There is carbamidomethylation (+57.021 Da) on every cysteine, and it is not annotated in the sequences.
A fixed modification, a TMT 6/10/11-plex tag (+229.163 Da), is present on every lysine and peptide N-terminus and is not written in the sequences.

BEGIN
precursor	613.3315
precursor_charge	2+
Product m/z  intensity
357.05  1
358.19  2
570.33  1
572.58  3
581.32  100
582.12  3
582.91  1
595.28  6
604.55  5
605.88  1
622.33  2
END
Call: no peptide assigned
Measured neutral mass: 1224.648 Da

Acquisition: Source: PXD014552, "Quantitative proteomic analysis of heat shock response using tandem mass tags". In terms of species, the sample is from Saccharomyces cerevisiae. MS2 resolution: low (0.5 m/z tolerance).